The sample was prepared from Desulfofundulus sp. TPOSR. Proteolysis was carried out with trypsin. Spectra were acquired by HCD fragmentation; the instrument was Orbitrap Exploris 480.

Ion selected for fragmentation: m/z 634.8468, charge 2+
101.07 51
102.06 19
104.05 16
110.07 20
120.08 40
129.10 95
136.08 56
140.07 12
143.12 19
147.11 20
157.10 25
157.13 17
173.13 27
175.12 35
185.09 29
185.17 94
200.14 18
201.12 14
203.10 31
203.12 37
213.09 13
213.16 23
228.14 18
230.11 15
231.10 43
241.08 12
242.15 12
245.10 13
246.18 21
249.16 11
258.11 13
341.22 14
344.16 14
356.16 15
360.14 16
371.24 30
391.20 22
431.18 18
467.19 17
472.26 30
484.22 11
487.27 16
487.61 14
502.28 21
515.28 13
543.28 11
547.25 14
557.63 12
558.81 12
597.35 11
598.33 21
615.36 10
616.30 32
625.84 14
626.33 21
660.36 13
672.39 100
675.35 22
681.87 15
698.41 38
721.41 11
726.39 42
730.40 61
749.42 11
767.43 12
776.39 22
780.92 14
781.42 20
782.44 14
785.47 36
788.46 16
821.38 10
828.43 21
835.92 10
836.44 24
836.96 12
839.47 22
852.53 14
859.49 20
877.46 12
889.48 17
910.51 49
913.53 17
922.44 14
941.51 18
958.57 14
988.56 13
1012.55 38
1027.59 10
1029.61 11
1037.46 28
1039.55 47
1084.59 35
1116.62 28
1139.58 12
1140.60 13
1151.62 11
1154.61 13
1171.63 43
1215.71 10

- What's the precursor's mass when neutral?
  1267.679 Da, from (m/z − 1.00728) × 2.

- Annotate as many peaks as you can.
  Imm-Q at 101.07, Imm-M at 104.05, a2 at 157.10, y1 at 175.12, b2 at 185.09, b4 at 356.16, y3 at 371.24, b5-NH3 at 467.19, b5 at 484.22, y4 at 502.28, y5-NH3 at 598.33, parent-H2O^2 at 625.84, parent-NH3^2 at 626.33, y6 at 672.39, y7 at 785.47, y8 at 913.53, y10 at 1084.59, y11-NH3 at 1154.61, y11 at 1171.63

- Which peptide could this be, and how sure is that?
  PSGNQLGIMPVR
Estimated confidence: near certain, 99%

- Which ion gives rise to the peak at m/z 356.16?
  It is b4 at m/z 356.16: the first 4 residues (PSGN), charge 1+.

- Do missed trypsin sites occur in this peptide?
  Missed sites: 0.

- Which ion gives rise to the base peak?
  What appears at m/z 672.39 is y6, namely the last 6 residues (GIMPVR), charge 1+.

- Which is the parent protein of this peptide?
  Translation initiation factor IF-3 (infC, A0A1M6F777, Desulfofundulus thermosubterraneus), residues 35 to 46.